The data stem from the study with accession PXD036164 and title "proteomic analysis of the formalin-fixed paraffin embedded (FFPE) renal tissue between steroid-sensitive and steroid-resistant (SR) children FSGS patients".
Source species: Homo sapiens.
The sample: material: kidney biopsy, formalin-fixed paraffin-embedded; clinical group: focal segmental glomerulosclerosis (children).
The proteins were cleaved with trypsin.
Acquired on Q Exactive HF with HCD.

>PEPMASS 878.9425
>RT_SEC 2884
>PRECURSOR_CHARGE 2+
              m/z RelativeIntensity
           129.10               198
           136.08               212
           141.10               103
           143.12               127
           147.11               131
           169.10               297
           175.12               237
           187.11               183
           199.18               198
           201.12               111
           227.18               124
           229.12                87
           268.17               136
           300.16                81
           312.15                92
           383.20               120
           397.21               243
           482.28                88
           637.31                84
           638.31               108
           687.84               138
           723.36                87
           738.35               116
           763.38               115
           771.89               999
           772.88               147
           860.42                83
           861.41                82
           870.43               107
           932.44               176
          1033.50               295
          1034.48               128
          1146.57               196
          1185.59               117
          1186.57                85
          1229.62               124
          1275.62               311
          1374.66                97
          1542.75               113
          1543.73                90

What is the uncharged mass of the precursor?
In daltons, 1755.870, from (m/z − 1.00728) × 2.

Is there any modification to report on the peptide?
Yes, record carbamidomethylation on H9.

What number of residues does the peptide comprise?
It has 14 residues.

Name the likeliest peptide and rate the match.
DVPAVEITH[Carbamidomethyl]TFWER
ID confidence: probable
Lower-ranked matches: none close

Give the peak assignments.
y1 = 175.12 | y4 = 637.31 | y5 = 738.35 | y6 = 932.44 | y7 = 1033.50 | y8 = 1146.57 | y9 = 1275.62 | y9 2+ = 638.31 | y10 = 1374.66 | y10 2+ = 687.84 | y11 2+ = 723.36 | y12 = 1542.75 | y12 2+ = 771.89 | b3 = 312.15 | y12-NH3 2+ = 763.38 | a2 = 187.11 | prec-NH3 2+ = 870.43 | int PA-CO = 141.10 | int PA = 169.10 | int VE-CO = 201.12 | int VE = 229.12 | int VPA = 268.17 | int PAVE = 397.21

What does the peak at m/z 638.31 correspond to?
At m/z 638.31: y9 2+, corresponding to the last 9 residues (EITHTFWER), charge 2+.

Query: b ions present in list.
b3.

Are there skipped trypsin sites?
No missed cleavages.

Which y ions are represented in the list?
y1, y4, y5, y6, y7, y8, y9, y10, y11 and y12.